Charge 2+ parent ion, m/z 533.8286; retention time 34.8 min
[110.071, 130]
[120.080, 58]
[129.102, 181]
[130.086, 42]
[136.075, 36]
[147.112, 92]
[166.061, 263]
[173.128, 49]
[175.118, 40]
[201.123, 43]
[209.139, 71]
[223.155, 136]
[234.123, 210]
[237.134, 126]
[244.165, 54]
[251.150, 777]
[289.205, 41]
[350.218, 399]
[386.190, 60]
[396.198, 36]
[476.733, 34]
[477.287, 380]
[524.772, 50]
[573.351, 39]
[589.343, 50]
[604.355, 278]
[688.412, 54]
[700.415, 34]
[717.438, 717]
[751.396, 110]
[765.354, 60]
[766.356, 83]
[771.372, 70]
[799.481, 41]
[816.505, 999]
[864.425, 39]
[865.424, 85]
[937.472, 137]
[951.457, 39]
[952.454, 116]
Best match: IHVLGFRPK
Confidence: secure, 99%
Lower-ranked matches: n/a
Chemical formula: C51H83N15O10 | Theoretical neutral mass: 1065.6447 Da | Precursor error: -2.0 ppm | Source protein: Interphotoreceptor matrix proteoglycan 1 (IMPG1, Q17R60) | Location: 283-291 | Taxon: Homo sapiens
Identified fragments: immonium H at 110.071 | immonium F at 120.080 | y1-18 at 129.102 | y1-17 at 130.086 | y1 at 147.112 | internal-HV-28 at 209.139 | a2 at 223.155 | internal-HV at 237.134 | y2 at 244.165 | b2 at 251.150 | b3 at 350.218 | y8^2 at 477.287 | y5 at 604.355 | y6-17 at 700.415 | y6 at 717.438 | y7-17 at 799.481 | y7 at 816.505

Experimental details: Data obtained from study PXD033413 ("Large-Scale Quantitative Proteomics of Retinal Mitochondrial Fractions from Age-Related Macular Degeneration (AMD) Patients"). The sample is from Homo sapiens. Sample conditions: material: retinal pigment epithelium, organelle-enriched fraction; clinical group: early AMD (Minnesota Grading System stage 2). Peptides were produced with trypsin as the protease. Mass spectrometer: Orbitrap Fusion Lumos.